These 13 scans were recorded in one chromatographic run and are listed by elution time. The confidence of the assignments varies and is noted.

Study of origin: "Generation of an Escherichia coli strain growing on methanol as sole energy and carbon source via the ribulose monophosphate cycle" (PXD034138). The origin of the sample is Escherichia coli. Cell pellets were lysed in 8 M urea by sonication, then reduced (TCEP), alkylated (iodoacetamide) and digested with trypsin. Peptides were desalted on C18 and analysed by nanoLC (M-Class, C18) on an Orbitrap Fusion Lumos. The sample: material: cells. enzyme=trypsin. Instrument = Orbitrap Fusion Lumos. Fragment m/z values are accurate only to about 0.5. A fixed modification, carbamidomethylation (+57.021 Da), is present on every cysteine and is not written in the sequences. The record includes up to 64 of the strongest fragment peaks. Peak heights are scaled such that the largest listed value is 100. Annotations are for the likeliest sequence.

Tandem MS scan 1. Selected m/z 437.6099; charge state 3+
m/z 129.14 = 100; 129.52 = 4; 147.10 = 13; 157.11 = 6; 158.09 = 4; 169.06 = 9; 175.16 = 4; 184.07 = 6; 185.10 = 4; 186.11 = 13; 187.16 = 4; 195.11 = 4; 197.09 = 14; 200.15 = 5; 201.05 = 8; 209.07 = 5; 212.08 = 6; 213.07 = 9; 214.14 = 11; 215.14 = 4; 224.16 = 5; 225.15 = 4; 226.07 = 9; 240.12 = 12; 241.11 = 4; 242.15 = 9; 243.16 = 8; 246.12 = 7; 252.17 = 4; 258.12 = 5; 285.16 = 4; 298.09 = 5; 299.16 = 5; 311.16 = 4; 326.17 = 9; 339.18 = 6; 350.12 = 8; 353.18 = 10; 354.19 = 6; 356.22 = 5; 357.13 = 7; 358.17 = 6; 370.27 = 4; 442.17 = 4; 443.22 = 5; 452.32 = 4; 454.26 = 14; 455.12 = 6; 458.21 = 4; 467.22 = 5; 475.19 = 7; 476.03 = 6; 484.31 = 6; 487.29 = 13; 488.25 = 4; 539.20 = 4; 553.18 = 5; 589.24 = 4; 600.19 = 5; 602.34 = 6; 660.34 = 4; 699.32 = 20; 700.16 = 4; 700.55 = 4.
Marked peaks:
147.10,y1 +K
246.12,y2 +V
487.29,y4 +LQ
602.34,y5 +D
699.32,y6 +P
370.27,b3 +KKL
186.11,b3++
484.31,b4 +N
240.12,b2-NH3
353.18,b3-NH3
129.14,b2++ or y1-H2O
488.25,y4 isotope
700.16,y6 isotope
Peptide call: KKLNKPDLQVK (very strong, 99%)
Mods: none
Calculated mass: 1309.8082 Da
Protein: Glutamate/aspartate import solute-binding protein (gltI, P37902)

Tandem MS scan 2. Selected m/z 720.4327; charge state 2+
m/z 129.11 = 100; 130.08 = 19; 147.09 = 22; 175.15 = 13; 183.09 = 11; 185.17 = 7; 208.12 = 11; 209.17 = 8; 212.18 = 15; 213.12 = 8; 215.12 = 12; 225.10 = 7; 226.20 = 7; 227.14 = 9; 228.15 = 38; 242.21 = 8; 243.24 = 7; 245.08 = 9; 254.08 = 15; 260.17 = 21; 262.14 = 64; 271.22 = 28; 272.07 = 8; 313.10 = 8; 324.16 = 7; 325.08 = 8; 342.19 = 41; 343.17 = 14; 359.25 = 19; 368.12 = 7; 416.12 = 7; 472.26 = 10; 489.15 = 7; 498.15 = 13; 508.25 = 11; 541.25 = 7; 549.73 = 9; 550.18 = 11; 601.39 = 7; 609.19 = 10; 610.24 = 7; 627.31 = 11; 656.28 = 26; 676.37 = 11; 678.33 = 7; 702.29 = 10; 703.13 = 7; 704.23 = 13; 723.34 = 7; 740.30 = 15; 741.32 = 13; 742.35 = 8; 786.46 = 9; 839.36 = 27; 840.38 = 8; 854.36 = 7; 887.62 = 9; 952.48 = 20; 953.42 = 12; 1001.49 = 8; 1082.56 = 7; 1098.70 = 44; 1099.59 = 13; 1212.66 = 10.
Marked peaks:
147.09,y1 +K
260.17,y2 +I
359.25,y3 +V
472.26,y4 +I
601.39,y5 +E
786.46,y7 +GK
887.62,y8 +T
1001.49,y9 +N
1098.70,y10 +P
549.73,y10++
1212.66,y11 +N
228.15,b2 +VK
342.19,b3 +N
839.36,b8
129.11,y1-H2O
242.21,y2-H2O
324.16,b3-H2O
325.08,b3-NH3
840.38,b8 isotope
1099.59,y10 isotope
Peptide call: VKNPNTGKEIVIK (very strong, 99%)
Mods: none
Calculated mass: 1438.8508 Da
Protein: Isocitrate dehydrogenase [NADP] (icd, P08200)

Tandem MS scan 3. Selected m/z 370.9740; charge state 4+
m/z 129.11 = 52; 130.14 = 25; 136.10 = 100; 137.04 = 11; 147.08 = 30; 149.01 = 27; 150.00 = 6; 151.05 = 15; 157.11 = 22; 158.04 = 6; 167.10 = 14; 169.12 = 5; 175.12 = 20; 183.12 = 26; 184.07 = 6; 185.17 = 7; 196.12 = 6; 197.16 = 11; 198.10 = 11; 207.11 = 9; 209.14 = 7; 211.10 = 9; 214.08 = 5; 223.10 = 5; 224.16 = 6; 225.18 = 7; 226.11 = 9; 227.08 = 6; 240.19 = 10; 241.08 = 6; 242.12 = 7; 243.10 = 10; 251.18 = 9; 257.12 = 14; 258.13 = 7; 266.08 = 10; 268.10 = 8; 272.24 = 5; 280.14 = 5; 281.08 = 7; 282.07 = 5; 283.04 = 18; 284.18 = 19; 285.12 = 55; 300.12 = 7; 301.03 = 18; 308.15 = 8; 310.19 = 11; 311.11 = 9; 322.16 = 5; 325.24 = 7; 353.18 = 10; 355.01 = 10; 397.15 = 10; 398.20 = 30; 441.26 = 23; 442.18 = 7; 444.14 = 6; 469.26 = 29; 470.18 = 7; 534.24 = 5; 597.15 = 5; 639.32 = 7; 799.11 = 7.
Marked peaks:
147.08,y1 +K
284.18,y2 +H
397.15,y3 +L
639.32,y5 +NK
285.12,b2 +RQ
398.20,b3 +L
469.26,b4 +A
266.08,y2-H2O
268.10,b2-NH3
257.12,a2
441.26,a4
129.11,a1 or y1-H2O
136.10,immonium Y
470.18,b4 isotope
Peptide call: RQLAYPINKLHK (very strong, 99%)
Mods: none
Calculated mass: 1479.8674 Da
Protein: Small ribosomal subunit protein bS6 (rpsF, P0A4D1)

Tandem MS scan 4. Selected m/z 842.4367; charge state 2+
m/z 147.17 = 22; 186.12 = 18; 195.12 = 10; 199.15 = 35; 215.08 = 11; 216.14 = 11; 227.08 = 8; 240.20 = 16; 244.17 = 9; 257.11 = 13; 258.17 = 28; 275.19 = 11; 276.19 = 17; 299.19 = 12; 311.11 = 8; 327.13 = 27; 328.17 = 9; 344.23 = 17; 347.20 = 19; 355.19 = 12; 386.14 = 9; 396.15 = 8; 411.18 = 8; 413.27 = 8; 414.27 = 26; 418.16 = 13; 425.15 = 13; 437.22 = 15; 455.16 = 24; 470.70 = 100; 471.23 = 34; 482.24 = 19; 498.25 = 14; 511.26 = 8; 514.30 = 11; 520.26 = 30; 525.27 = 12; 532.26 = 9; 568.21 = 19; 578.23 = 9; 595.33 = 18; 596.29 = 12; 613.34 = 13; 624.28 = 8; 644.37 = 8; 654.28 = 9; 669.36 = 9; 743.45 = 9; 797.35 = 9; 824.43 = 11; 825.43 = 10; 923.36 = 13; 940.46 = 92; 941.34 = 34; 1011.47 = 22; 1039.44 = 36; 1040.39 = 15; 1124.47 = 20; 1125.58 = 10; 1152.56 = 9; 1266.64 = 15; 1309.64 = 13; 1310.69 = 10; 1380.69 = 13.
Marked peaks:
147.17,y1 +K
276.19,y2 +E
347.20,y3 +A
418.16,y4 +A
532.26,y5 +N
244.17,b2 +SR
482.24,b4 +TH
595.33,b5 +L
413.27,b7++ +TE
940.46,b8 +D
470.70,b8++
1039.44,b9 +V
520.26,b9++
1152.56,b10 +I
1266.64,b11 +N
669.36,b12++ +A
258.17,y2-H2O
514.30,y5-H2O
227.08,b2-NH3
327.13,b3-H2O
578.23,b5-NH3
923.36,b8-NH3
511.26,b9-H2O++
1309.64,a12
1380.69,a13
941.34,b8 isotope
1040.39,b9 isotope
Peptide call: SRTHLTEDVINAAEK (very strong, 99%)
Mods: none
Calculated mass: 1682.8588 Da
Protein: D-3-phosphoglycerate dehydrogenase (serA, P0A9T2)

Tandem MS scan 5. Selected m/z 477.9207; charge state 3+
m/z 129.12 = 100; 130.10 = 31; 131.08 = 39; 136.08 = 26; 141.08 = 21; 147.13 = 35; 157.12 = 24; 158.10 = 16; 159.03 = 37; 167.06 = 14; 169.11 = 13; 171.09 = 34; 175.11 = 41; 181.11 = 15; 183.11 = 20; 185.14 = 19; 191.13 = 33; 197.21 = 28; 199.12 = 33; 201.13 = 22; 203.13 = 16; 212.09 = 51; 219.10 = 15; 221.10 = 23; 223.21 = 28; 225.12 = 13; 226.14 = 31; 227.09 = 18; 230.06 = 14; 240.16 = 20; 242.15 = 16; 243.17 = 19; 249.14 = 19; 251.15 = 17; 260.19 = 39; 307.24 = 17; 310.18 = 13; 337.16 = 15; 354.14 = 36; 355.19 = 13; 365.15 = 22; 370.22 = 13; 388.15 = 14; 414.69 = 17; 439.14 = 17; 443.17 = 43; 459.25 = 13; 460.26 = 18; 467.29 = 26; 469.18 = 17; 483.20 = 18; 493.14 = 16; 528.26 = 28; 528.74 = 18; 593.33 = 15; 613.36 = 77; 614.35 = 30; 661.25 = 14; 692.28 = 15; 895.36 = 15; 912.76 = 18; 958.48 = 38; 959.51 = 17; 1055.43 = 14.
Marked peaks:
147.13,y1 +K
260.19,y2 +L
388.15,y3 +K
613.36,y5 +PQ
307.24,y5++
365.15,y6++ +D
958.48,y8 +TE
1055.43,y9 +P
528.26,y9++
159.03,b2 +AS
230.06,b3 +A
129.12,y1-H2O
242.15,y2-H2O
243.17,y2-NH3
370.22,y3-H2O
141.08,b2-H2O
212.09,b3-H2O
131.08,a2
614.35,y5 isotope
959.51,y8 isotope
Peptide call: ASAFPTEDPQKLK (very strong, 99%)
Mods: none
Calculated mass: 1430.7405 Da
Protein: Uncharacterized oxidoreductase YciK (yciK, P31808)

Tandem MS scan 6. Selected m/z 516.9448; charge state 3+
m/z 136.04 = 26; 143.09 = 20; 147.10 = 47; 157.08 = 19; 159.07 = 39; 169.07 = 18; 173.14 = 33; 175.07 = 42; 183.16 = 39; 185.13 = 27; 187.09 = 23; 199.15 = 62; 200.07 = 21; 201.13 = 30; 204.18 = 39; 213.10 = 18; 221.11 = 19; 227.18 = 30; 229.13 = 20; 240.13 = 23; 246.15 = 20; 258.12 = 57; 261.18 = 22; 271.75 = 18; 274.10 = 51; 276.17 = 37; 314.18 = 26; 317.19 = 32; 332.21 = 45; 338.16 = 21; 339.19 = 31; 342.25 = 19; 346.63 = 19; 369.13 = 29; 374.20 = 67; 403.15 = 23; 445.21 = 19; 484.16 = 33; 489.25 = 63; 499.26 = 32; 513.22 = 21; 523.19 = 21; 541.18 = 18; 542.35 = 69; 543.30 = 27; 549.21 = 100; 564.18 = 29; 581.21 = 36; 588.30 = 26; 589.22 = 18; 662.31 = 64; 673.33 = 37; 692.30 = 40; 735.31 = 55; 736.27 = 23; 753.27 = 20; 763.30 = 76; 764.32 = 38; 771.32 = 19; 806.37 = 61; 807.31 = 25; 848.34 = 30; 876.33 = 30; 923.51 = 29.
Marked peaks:
147.10,y1 +K
204.18,y2 +G
332.21,y3 +K
445.21,y4 +L
542.35,y5 +P
271.75,y5++
201.13,b3++ +DRE
564.18,b4 +Y
692.30,b5 +Q
346.63,b5++
763.30,b6 +A
876.33,b7 +I
187.09,y2-NH3
314.18,y3-H2O
673.33,b11++ or y6
136.04,immonium Y
543.30,y5 isotope
764.32,b6 isotope
Peptide call: DREYQAIMPLKGK (very strong, 99%)
Mods: none
Calculated mass: 1547.8130 Da
Protein: DNA topoisomerase 4 subunit B (parE, P20083)

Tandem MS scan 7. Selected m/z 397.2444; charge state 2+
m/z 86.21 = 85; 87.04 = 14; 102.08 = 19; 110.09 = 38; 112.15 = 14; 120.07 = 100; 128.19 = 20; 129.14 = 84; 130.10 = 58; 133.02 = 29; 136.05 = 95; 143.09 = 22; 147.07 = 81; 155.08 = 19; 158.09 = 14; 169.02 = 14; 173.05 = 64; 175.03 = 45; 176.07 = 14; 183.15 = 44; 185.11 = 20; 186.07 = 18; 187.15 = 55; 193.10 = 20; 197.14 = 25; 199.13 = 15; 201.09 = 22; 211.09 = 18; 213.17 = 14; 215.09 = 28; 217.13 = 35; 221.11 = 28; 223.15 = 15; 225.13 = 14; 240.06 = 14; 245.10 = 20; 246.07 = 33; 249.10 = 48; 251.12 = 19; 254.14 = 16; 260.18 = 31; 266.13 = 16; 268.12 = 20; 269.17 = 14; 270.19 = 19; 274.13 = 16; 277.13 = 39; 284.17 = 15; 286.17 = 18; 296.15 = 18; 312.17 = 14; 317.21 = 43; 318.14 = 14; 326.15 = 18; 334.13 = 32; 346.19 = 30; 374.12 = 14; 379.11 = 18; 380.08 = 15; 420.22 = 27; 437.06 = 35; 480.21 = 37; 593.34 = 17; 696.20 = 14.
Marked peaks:
147.07,y1 +K
260.18,y2 +I
317.21,y3 +G
480.21,y4 +Y
593.34,y5 +L
201.09,b2 +VT
129.14,y1-H2O
183.15,b2-H2O
296.15,b3-H2O
173.05,a2
286.17,a3
86.21,immonium L/I
136.05,immonium Y
Peptide call: VTLYGIK (strong, 95%)
Mods: none
Calculated mass: 792.4745 Da
Protein: Protein YffB (yffB, P24178)

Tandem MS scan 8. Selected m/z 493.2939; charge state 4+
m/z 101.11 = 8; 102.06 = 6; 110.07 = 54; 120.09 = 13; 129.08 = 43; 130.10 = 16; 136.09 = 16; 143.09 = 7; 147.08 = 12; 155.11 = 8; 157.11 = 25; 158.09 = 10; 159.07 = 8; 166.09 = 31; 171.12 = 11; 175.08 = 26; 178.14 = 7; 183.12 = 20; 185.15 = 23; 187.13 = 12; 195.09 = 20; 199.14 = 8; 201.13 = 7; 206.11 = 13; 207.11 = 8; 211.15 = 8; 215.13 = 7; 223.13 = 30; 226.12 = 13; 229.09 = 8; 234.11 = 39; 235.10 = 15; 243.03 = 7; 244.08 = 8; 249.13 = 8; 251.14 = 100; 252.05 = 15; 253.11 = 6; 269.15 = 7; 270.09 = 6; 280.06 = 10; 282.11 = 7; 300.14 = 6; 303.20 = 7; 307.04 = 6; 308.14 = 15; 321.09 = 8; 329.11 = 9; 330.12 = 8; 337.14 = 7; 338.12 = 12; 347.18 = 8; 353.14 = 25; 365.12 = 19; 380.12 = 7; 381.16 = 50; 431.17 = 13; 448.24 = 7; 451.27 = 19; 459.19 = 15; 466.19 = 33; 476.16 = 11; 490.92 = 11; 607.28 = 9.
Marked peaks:
175.08,y1 +R
338.12,y2 +Y
451.27,y3 +I
607.28,y5 +GV
490.92,b9++
157.11,y1-H2O
211.15,b2-NH3
101.11,a1
329.11,b3 or b6++
136.09,immonium Y
Peptide call: KVTLTLRPAPANTGVIYR (strong, 90%)
Mods: none
Calculated mass: 1969.1473 Da
Protein: UDP-3-O-acyl-N-acetylglucosamine deacetylase (lpxC, P0A727)

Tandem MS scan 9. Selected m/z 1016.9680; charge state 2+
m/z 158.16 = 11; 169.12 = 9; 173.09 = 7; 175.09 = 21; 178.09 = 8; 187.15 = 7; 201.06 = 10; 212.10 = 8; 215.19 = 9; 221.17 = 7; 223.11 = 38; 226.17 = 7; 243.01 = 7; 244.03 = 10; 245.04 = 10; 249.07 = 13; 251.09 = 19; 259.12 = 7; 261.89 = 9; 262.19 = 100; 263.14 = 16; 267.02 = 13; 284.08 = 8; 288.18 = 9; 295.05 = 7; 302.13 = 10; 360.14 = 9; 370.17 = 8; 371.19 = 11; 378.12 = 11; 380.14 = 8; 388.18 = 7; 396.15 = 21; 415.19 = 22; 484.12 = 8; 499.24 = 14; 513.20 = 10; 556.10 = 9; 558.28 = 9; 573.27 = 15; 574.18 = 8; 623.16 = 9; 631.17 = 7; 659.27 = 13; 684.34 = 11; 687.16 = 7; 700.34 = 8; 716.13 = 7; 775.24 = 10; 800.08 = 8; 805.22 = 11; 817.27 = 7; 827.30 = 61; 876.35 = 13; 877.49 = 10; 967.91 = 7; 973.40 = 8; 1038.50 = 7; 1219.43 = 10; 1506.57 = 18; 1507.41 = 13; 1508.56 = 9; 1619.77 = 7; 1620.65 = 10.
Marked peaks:
175.09,y1 +R
262.19,y2 +S
573.27,y5 +PVD
805.22,y7 +TM
876.35,y8 +A
1219.43,y11 +TLE
1506.57,y14 +GDD
1619.77,y15 +I
244.03,y2-H2O
360.14,y3-NH3
687.16,y6-NH3
259.12,b2-H2O
396.15,b3-H2O
249.07,a2
499.24,a4
1507.41,y14 isotope
Peptide call: FEHIGDDTLEATMPVDSR (strong, 90%)
Mods: none
Calculated mass: 2031.9208 Da
Protein: 1,4-dihydroxy-2-naphthoyl-CoA hydrolase (menI, P77781)

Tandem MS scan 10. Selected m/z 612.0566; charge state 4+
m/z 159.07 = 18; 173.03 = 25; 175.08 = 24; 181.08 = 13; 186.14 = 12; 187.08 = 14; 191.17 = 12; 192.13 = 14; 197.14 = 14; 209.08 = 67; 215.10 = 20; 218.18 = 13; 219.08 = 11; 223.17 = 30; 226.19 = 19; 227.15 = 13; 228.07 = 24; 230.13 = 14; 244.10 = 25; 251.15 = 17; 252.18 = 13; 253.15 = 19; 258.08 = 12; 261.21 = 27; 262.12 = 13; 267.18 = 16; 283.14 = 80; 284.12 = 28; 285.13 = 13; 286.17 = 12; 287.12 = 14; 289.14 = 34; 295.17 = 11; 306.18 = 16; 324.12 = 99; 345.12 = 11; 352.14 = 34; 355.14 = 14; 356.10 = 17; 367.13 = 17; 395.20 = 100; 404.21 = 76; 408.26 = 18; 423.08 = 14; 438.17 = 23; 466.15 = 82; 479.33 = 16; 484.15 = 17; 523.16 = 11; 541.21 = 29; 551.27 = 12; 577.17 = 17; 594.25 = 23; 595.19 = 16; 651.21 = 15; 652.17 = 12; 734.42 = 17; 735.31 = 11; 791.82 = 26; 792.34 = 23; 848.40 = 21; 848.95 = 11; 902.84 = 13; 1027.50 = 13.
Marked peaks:
261.21,y2 +NK
408.26,y3 +F
479.33,y4 +A
651.21,y6 +TA
902.84,y17++
244.10,y2-NH3
283.14,a2
Peptide call: YFGDGTGVGLRKDDAELTAAFNK (weak, 60%); or none of these (weak, 40%)

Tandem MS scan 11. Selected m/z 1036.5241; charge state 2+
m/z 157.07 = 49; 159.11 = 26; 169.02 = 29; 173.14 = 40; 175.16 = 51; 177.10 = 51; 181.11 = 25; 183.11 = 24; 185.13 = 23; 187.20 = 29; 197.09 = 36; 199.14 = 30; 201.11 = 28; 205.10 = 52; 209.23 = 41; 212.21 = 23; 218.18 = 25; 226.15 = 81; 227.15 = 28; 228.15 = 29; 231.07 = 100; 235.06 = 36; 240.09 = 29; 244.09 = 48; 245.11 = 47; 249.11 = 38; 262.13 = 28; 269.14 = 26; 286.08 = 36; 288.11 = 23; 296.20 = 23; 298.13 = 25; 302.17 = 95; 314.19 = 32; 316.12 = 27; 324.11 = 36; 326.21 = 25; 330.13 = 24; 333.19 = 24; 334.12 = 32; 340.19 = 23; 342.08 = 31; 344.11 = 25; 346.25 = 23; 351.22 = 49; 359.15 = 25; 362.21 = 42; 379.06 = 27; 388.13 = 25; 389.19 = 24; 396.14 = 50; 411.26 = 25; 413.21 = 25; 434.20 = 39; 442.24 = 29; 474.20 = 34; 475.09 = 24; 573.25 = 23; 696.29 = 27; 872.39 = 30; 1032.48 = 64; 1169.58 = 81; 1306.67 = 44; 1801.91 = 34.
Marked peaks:
175.16,y1 +R
262.13,y2 +S
474.20,y4 +LV
1032.48,y9
1169.58,y10 +H
1306.67,y11 +H
249.11,b2 +FT
157.07,y1-H2O
244.09,y2-H2O
344.11,y3-NH3
231.07,b2-H2O
302.17,b3-H2O
Peptide call: FTALFDAHHMNIAELVSR (strong, 85%); or none of these (very weak, 15%)
Mods: none
Calculated mass: 2071.0309 Da
Protein: Glycine cleavage system transcriptional repressor (gcvR, P0A9I3)

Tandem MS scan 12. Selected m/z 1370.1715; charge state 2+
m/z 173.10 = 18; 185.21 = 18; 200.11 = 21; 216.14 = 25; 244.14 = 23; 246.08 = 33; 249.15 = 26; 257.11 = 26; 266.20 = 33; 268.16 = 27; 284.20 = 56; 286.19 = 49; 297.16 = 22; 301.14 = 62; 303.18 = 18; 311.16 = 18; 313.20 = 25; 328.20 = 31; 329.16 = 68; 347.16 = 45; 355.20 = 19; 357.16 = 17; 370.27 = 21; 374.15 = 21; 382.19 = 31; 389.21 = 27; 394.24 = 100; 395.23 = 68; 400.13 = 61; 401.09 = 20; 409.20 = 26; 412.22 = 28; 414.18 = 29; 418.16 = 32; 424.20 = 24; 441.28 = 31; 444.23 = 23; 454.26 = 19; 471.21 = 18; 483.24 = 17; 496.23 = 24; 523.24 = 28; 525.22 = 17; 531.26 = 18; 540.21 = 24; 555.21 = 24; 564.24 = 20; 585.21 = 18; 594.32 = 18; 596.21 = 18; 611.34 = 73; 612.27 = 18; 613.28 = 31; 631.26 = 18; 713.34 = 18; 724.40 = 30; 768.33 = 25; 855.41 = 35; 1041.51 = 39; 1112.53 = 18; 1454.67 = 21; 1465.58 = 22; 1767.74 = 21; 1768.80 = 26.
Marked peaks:
284.20,y2 +HK
412.22,y3 +Q
540.21,y4 +Q
611.34,y5 +A
724.40,y6 +I
855.41,y7 +M
1041.51,y8 +W
1112.53,y9 +A
1454.67,y13
1768.80,y16 +ANE
246.08,b2 +MN
347.16,b3 +T
418.16,b4 +A
531.26,b5 +L
266.20,y2-H2O
394.24,y3-H2O
523.24,y4-NH3
594.32,y5-NH3
329.16,b3-H2O
400.13,b4-H2O
585.21,b6-NH3
713.34,b7-NH3
612.27,y5 isotope
Peptide call: MNTALAQQIANEGGVEAWMIAQQHK (very strong, 99%)
Mods: none
Calculated mass: 2738.3269 Da
Protein: Sulfate adenylyltransferase subunit 1 (cysN, Q8X7X7)

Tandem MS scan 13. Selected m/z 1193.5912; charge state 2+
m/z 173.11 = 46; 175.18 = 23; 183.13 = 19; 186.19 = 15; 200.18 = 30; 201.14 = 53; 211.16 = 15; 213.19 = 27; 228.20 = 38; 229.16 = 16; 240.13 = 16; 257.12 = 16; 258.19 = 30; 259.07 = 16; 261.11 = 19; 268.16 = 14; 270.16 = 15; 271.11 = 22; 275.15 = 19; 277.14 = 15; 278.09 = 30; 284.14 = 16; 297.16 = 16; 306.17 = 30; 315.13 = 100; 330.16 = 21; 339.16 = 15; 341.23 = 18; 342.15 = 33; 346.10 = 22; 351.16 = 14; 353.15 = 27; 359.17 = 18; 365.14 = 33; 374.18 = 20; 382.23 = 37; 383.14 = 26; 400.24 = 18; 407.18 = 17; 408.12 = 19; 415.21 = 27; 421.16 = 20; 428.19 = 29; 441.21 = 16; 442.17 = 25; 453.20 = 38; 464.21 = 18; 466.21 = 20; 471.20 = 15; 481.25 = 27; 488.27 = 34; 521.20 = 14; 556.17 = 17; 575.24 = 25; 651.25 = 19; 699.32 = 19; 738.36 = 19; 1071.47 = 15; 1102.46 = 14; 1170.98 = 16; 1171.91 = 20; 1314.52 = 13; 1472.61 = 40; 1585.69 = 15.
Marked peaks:
275.15,y2 +QK
374.18,y3 +V
488.27,y4 +N
651.25,y5 +Y
738.36,y6 +S
1071.47,y9 +GYL
699.32,y12++ +LNV
201.14,b2 +SI
315.13,b3 +N
428.19,b4 +L
575.24,b5 +M(ox)
1102.46,b10
257.12,y2-H2O
258.19,y2-NH3
471.20,y4-NH3
183.13,b2-H2O
297.16,b3-H2O
173.11,a2
400.24,a4
Peptide call: SINLM(ox)EMPGLNVGYLSYNVQK (weak, 60%); or SINLMEM(ox)PGLNVGYLSYNVQK (weak, 40%)
Protein: Dipeptide-binding protein (dppA, P23847)